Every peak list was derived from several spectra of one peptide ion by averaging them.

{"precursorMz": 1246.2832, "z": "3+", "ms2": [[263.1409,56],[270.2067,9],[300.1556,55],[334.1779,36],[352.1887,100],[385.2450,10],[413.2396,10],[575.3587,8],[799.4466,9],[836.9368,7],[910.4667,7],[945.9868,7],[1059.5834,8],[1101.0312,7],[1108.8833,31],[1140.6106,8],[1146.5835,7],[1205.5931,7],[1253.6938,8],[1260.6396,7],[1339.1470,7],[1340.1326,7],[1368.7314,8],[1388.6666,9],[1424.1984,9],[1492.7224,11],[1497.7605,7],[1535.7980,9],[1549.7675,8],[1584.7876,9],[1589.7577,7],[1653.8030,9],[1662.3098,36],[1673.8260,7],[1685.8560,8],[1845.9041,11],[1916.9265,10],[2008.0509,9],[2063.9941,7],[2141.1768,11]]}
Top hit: VAEIPELHAVSEFIHFAC[Carbamidomethyl]TSEDINN[Deamidated]LSHALMLK, low, 45%; VAEIPELHAVSEFIHFAC[Carbamidomethyl]TSEDIN[Deamidated]NLSHALMLK, low, 40%
The peaks do not settle the modification site.
Protein: Adenylosuccinate lyase (purB, P0AB89)
Position in protein: 104-136
Assigned peaks (best match): 575.3587 y5+, 799.4466 y7+, 1549.7675 y27++, 300.1556 b3+, 413.2396 b4+, 1059.5834 b10+, 1535.7980 b14+, 836.9368 b15++, 910.4667 b16++, 945.9868 b17++, 1673.8260 b30++, 1653.8030 y29-H2O++, 385.2450 a4+

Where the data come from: The sample analysed here came from Escherichia coli. Fragmentation: HCD.